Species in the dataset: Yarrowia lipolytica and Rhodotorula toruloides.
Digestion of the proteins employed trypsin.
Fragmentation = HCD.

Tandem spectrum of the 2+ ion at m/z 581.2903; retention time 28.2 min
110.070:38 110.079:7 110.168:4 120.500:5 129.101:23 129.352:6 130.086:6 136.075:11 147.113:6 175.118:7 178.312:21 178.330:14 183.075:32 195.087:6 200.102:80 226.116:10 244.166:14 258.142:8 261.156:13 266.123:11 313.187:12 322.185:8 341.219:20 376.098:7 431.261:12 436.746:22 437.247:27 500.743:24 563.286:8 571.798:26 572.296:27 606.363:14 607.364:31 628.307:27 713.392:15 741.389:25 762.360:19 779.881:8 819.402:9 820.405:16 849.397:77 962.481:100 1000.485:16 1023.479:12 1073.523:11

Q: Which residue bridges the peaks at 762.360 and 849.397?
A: Measured gap 87.037 versus residue mass 87.032: a match to serine (S).

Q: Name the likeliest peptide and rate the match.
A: AQLSDSEGLGGK
Estimated confidence: confident

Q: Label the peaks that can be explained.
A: 129.101 y1-H2O; 130.086 y1-NH3; 147.113 y1; 183.075 b2-NH3; 200.102 b2; 261.156 y3; 313.187 b3; 431.261 y5; 762.360 y8; 849.397 y9; 962.481 y10; 1073.523 y11-NH3

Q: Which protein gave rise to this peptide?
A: non-chaperonin molecular chaperone ATPase (RHTO0S_03e07932g, A0A061AMC0, Rhodotorula toruloides), residues 581 to 592; it is shared, with other genes numbering 4.

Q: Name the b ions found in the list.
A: b2 and b3.

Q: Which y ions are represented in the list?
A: y1, y3, y5, y8, y9 and y10.